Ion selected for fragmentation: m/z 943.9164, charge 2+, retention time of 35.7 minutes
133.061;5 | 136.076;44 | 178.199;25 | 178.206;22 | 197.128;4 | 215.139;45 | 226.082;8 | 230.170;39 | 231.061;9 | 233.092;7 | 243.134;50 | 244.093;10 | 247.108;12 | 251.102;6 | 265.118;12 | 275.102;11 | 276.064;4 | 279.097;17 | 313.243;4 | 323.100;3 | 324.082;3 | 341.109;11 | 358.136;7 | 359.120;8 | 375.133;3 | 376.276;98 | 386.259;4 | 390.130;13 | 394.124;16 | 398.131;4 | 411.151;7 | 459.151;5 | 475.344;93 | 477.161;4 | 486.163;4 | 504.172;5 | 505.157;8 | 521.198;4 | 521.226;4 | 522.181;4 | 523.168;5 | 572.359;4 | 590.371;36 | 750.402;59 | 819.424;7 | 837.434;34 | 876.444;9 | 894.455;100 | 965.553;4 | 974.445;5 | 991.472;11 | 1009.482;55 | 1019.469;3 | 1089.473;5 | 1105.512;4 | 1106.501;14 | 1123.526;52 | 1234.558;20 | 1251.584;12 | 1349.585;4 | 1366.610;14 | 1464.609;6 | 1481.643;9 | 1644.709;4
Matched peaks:
  376.276 y1
  475.344 y2
  590.371 y3
  750.402 y4
  837.434 y5
  894.455 y6
  1009.482 y7
  1123.526 y8
  1251.584 y9
  1366.610 y10
  1481.643 y11
  1644.709 y12
  243.134 b2
  521.226 b4
  572.359 y3-H2O
  819.424 y5-H2O
  876.444 y6-H2O
  991.472 y7-H2O
  1105.512 y8-H2O
  1106.501 y8-NH3
  1234.558 y9-NH3
  1349.585 y10-NH3
  1464.609 y11-NH3
  215.139 a2
  231.061 int(DD)
  244.093 int(DQ)
  251.102 int(YD-CO)
  276.064 int(C(+57.02)D)
  279.097 int(YD)
  358.136 int(DQN)
  359.120 int(DDQ)
  375.133 int(C(+57.02)DV)
  394.124 int(YDD)
  522.181 int(YDDQ)
  523.168 int(EYDD)
  136.076 imm Y
  230.170 tag ion
First choice: IEYDDQNDGSC(+57.02)DVK(+229.16) (99%)
PTMs: carbamidomethylation on C11 and a TMT 6/10/11-plex tag on K14
Formula: C74[13C]4H120N19[15N]O32S
Explained intensity: 82%
Backbone bonds with an ion: 12 of 13
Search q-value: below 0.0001
From protein: Filamin-B (Flnb, Q80X90)
Residues: 594-607
Organism: Mus musculus
Order not shown by the fragments: I1-E2

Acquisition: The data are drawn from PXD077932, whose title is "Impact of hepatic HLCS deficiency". Derived from Mus musculus. Experimental condition: run type: fraction series; material: liver; genotype: Hlcs floxed; time: 24 h fasted; tmt mix: eGFP-injected control and iCre-injected Hlcs liver knockout; fraction: 20. Digestion: trypsin. Tandem mass spectra were obtained on Orbitrap Fusion Lumos by means of HCD fragmentation.